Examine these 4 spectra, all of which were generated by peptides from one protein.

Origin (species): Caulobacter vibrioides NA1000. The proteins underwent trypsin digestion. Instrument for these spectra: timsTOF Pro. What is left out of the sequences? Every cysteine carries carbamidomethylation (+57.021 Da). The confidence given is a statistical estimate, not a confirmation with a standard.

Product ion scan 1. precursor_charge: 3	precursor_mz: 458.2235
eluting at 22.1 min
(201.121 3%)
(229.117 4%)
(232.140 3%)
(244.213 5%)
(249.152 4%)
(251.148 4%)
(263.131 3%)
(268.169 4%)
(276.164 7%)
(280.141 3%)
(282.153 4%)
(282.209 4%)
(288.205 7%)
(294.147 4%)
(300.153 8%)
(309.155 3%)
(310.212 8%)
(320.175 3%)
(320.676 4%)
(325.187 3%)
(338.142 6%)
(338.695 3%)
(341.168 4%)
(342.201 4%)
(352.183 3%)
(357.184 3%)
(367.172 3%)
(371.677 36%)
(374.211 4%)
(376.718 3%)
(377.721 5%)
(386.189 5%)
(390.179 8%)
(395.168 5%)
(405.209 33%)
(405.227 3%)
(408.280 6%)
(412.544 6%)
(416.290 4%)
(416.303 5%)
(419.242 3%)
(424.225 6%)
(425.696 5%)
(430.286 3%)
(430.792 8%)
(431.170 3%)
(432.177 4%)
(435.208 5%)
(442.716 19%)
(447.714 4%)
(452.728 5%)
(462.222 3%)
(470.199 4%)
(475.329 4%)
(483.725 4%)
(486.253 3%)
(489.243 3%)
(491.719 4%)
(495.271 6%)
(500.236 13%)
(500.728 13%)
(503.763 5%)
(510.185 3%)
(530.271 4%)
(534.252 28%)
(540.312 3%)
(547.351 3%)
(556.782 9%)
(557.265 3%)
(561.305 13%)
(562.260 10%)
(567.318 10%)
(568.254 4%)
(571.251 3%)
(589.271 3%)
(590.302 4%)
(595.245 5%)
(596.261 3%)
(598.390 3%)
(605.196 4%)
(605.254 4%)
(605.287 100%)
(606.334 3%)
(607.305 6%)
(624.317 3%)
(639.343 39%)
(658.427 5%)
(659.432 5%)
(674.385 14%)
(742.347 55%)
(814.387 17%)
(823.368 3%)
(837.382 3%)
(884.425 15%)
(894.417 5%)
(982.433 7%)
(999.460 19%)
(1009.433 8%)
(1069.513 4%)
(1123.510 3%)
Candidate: M(+15.99)LIDAAHAEETR, 99%
Assigned peaks: 605.287 -> y5, 742.347 -> y6, 371.677 -> y6²⁺, 405.209 -> y3, 534.252 -> y4, 442.716 -> y8²⁺, 999.460 -> y9, 884.425 -> y8, 500.236 -> y9²⁺, 567.318 -> b6-CH4SO, 300.153 -> int(IDA), 310.212 -> b3-CH4SO, 276.164 -> y2, 982.433 -> y9-NH3, 395.168 -> int(DAAH), 374.211 -> b3, 229.117 -> int(ID), 294.147 -> y5-H2O²⁺, 491.719 -> y9-NH3²⁺, 342.201 -> int(LID), 280.141 -> int(AAH), 489.243 -> b4

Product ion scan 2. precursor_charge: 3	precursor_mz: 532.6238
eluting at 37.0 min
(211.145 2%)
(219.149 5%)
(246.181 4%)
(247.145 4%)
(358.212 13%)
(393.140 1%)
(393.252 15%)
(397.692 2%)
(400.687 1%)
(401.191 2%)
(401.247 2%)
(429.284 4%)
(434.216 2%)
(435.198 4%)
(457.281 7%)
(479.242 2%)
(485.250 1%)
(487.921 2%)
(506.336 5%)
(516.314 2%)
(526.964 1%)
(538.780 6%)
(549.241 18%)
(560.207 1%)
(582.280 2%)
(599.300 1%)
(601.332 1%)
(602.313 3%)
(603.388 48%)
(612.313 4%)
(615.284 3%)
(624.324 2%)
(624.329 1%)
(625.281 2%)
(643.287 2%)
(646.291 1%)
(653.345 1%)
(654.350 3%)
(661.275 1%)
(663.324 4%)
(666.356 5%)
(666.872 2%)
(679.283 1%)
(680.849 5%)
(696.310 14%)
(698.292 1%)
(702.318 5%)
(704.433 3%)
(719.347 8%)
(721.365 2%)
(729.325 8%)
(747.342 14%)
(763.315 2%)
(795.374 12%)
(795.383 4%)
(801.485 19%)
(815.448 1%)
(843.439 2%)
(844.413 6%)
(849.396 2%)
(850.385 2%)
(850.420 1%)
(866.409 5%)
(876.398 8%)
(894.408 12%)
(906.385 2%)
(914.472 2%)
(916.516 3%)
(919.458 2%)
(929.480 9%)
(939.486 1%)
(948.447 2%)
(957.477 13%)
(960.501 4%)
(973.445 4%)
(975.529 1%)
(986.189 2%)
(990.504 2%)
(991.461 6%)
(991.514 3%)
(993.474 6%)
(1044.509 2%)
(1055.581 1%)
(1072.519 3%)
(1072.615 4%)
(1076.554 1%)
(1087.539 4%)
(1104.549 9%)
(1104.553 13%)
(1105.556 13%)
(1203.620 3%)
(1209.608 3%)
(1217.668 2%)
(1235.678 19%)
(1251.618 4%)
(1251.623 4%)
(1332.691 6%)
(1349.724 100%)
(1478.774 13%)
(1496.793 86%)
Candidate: VFNYRDPTPLFVK, 99%
Assigned peaks: 1349.724 -> y11, 1496.793 -> y12, 603.388 -> y5, 801.485 -> y7, 1235.678 -> y10, 549.241 -> int(NYRD), 393.252 -> y3, 1478.774 -> y12-H2O, 358.212 -> int(PLF), 795.374 -> b6, 457.281 -> int(PLFV), 1332.691 -> b11-H2O, 993.474 -> b8, 506.336 -> y4, 219.149 -> a2, 666.356 -> y11-H2O²⁺, 435.198 -> int(YRD), 247.145 -> b2, 1072.615 -> y9, 663.324 -> b5-NH3, 246.181 -> y2, 602.313 -> b10²⁺, 916.516 -> y8, 704.433 -> y6, 1203.620 -> b10, 1072.519 -> b9-H2O, 434.216 -> int(NYR), 401.247 -> y7²⁺, 1217.668 -> y10-H2O, 211.145 -> int(PL), 1055.581 -> y9-NH3

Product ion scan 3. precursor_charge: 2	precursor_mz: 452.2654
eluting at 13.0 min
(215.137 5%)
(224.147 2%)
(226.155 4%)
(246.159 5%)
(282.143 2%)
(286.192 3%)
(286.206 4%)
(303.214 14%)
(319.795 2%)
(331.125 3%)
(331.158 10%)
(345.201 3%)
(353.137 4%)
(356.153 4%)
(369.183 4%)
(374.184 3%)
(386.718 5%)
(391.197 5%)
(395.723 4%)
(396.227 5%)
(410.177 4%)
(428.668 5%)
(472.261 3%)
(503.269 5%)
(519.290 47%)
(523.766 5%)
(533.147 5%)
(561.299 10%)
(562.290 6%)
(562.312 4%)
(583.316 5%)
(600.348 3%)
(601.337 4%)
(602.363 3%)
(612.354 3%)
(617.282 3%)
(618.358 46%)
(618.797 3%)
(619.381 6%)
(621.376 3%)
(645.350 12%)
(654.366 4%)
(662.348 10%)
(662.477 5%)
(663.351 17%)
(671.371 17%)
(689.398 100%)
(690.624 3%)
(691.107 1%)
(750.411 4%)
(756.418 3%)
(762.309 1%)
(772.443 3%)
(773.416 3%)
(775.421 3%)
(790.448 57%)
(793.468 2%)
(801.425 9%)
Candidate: ITAVTDRK, 99%
Assigned peaks: 689.398 -> y6, 790.448 -> y7, 519.290 -> y4, 618.358 -> y5, 303.214 -> y2, 386.718 -> y7-H2O²⁺, 583.316 -> b6-H2O, 215.137 -> b2, 395.723 -> y7²⁺, 601.337 -> y5-NH3, 772.443 -> y7-H2O, 600.348 -> y5-H2O, 286.192 -> y2-NH3, 773.416 -> y7-NH3, 345.201 -> y6²⁺

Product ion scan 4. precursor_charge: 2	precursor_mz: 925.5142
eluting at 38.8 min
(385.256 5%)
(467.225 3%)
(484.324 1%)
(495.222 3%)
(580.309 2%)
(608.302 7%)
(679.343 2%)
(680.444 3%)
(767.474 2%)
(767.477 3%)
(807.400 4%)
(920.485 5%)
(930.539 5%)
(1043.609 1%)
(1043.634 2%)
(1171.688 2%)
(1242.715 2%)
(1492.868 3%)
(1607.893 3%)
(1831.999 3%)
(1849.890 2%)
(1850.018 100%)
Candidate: IEDHLAQIYSPVVPLR, 99%
Assigned peaks: 1850.018 -> precursor, 608.302 -> b5, 920.485 -> b8, 385.256 -> y3, 930.539 -> y8, 807.400 -> b7, 767.477 -> y7, 467.225 -> a4, 495.222 -> b4, 680.444 -> y6, 1607.893 -> y14, 1492.868 -> y13, 679.343 -> b6, 1242.715 -> y11, 1171.688 -> y10, 1043.634 -> y9, 580.309 -> a5, 484.324 -> y4

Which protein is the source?
Ribonuclease E (rne, A0A0H3CAR6).

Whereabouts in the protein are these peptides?
MLIDAAHAEETR (5-16), ITAVTDRK (200-207), VFNYRDPTPLFVK (313-325), IEDHLAQIYSPVVPLR (328-343).

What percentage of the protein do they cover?
A total of 49 of 898 residues (5%).